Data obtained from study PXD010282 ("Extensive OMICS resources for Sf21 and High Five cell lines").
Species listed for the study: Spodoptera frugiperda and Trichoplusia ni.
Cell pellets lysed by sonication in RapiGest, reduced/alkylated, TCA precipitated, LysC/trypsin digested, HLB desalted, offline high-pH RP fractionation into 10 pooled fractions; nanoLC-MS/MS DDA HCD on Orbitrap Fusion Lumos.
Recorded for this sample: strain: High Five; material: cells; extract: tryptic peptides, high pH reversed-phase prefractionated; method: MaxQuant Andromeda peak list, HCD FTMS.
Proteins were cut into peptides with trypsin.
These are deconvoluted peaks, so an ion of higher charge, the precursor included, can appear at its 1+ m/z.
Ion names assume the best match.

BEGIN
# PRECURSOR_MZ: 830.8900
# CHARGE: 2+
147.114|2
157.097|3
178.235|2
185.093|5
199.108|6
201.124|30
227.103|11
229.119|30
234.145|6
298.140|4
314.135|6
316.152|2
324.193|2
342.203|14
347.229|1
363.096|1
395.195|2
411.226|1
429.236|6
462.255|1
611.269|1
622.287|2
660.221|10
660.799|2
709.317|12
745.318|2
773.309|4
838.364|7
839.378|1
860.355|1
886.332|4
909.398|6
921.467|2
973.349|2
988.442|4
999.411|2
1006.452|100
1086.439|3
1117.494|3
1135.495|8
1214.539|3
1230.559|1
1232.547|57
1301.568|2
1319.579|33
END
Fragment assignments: y1 +K = 147.11, y2 +S = 234.15, y3 +I = 347.23, y4 +D = 462.26, y5 +C[Carbamidomethyl] = 622.29, y6 +S = 709.32, y7 +E = 838.36, y8 +A = 909.40, y9 +P = 1006.45, y10 +E = 1135.50, y11 +P = 1232.55, y12 +S = 1319.58, b2 +DL = 229.12, b3 +I = 342.20, b4 +S = 429.24, y9-H2O = 988.44, y10-H2O = 1117.49, y11-H2O = 1214.54, y12-H2O = 1301.57, b3-H2O = 324.19, b4-H2O = 411.23, a2 = 201.12, internal-SP-CO = 157.10, internal-SP = 185.09, internal-PE-CO = 199.11, internal-PE = 227.10, internal-EPA = 298.14, internal-SPE = 314.14, internal-DIS = 316.15, internal-SC[Carbamidomethyl]D = 363.10, internal-PEPA = 395.20, internal-PEPAES = 611.27
Proposed sequence: DLISPEPAESC[Carbamidomethyl]DISK
Reliability: 99%
Lower-ranked matches: none close
PTMs: carbamidomethylation on C11
Chemical formula: C69H113N17O28S
Calculated monoisotopic mass: 1659.7662 Da
Precursor error: -0.4 ppm
Source protein: Rab proteins geranylgeranyltransferase component A (LOC113508531, A0A7E5X2K3)
Protein positions: 338-352
Neutral mass: 1659.765 Da
Order not shown by the fragments: D1-L2